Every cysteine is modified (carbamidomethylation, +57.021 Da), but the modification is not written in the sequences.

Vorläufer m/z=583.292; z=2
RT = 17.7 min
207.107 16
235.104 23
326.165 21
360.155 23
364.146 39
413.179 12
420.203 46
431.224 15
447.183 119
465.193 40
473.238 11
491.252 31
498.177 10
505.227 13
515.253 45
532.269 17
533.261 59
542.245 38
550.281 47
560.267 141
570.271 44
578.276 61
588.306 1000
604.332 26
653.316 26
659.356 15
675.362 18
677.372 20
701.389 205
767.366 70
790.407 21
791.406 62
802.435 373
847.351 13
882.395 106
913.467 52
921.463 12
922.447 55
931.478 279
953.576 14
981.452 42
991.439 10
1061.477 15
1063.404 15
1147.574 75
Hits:
1. SFETLPASSAR [almost certain]
Mods: none
Formula: C50H80N14O18
Intensity explained: 72%
Protein's organism: Periconia digitata
Stretches of unproven order: S1-F2, A7-R11
Annotated peaks:
| m/z | ion |
|---|---|
| 207.107 | a2 |
| 235.104 | b2 |
| 364.146 | b3 |
| 447.183 | b4-H2O |
| 465.193 | b4 |
| 473.238 | y5-H2O |
| 491.252 | y5 |
| 550.281 | a5 |
| 560.267 | b5-H2O |
| 578.276 | b5 |
| 588.306 | y6 |
| 701.389 | y7 |
| 802.435 | y8 |
| 913.467 | y9-H2O |
| 931.478 | y9 |

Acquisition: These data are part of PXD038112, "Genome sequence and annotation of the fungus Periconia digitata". This one is from Periconia digitata. Experimental condition: strain: Y3 (CNCM I-4278); material: mycelium. The proteins underwent trypsin digestion. Instrument: timsTOF Pro.